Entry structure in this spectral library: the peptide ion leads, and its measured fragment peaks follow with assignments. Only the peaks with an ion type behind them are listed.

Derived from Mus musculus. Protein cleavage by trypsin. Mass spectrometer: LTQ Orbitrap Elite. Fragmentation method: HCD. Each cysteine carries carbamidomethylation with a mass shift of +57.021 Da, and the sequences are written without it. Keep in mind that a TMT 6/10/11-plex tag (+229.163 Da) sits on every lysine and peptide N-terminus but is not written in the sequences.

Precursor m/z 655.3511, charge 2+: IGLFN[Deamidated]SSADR
112.087 [5] imm. R-NH3
120.080 [14] imm. F
157.061 [5] int SS-H2O
158.092 [11] y1-NH3
159.075 [4] int SA
171.113 [6] int GL
175.071 [4] int SS
175.119 [72] y1
230.170 [93] whole tag
273.120 [13] y2-NH3
290.145 [4] y2
315.260 [21] a1
343.253 [24] b1
344.155 [5] y3-NH3
400.276 [22] b2
485.364 [12] a3
513.361 [26] b3
517.238 [10] y5-H2O
518.225 [6] y5-NH3
535.246 [100] y5
632.438 [5] a4
633.257 [6] y6-NH3
646.344 [5] prec-H2O²⁺
650.282 [18] y6
660.431 [15] b4
775.451 [33] b5
780.312 [5] y7-NH3
797.354 [5] y7
862.496 [5] b6
931.506 [4] b7-H2O
949.519 [5] b7
967.445 [13] y9
1135.566 [10] b9
Probability correct: 99%

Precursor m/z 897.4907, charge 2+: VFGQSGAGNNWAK
120.080 [3] imm. F
159.091 [5] imm. W
230.170 [100] whole tag
286.114 [2] int GNN
301.244 [31] a1
329.239 [32] b1
376.277 [19] y1
447.314 [14] y2
476.309 [10] b2
533.328 [9] b3
633.394 [13] y3
661.383 [11] b4
720.425 [3] a5
747.444 [4] y4
748.424 [6] b5
788.430 [2] b6-NH3
805.448 [7] b6
848.491 [5] a7
861.482 [2] y5
876.481 [4] b7
918.502 [3] y6
933.503 [2] b8
1046.560 [2] y8
1047.540 [6] b9
1133.600 [4] y9
1161.581 [4] b10
1465.734 [2] y12
Probability correct: 99%